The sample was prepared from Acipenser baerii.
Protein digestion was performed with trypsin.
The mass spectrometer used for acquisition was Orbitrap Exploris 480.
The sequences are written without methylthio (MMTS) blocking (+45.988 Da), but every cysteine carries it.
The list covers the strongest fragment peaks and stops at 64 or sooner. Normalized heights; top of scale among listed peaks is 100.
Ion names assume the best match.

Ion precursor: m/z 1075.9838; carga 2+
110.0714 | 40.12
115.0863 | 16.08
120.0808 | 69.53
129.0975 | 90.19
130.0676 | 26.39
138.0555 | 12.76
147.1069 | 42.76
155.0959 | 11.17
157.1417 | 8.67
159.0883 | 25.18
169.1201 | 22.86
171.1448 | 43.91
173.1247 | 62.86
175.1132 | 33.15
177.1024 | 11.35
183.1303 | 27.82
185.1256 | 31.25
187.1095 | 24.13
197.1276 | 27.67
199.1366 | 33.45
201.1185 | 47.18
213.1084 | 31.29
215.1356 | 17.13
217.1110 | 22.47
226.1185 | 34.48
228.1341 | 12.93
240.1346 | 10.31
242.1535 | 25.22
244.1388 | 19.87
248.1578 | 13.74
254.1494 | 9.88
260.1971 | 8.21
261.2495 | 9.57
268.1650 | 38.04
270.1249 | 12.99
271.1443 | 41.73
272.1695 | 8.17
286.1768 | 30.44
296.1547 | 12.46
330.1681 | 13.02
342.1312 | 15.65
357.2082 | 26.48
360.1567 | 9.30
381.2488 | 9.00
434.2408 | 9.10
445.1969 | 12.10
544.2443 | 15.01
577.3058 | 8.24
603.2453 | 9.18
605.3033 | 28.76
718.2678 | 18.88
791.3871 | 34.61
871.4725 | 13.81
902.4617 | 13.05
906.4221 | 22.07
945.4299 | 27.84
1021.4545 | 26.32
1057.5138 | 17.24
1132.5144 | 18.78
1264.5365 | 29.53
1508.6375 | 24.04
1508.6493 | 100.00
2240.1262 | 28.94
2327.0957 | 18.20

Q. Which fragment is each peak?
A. imm(F) 120.0808, y2 248.1578, b3-H2O 268.1650, b3 286.1768, int SIE 330.1681, int EDP 342.1312, int DPF 360.1567, b4-H2O 381.2488, y3 434.2408, int SIED 445.1969, int PFDQD 603.2453, y5 605.3033, int PFDQDD 718.2678, y6 791.3871, y7 906.4221, y8 1021.4545, y10 1264.5365, y12 1508.6493

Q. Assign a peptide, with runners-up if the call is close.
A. VVSIEDPFDQDDWGNWTK [99%]

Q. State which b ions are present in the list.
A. b3.

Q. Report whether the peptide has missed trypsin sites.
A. Zero.

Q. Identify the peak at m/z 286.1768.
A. Assignment for m/z 286.1768: b3, i.e. the first 3 residues (VVS), charge 1+.

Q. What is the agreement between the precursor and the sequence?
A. Theoretical m/z 1075.9869; mass error -2.9 ppm.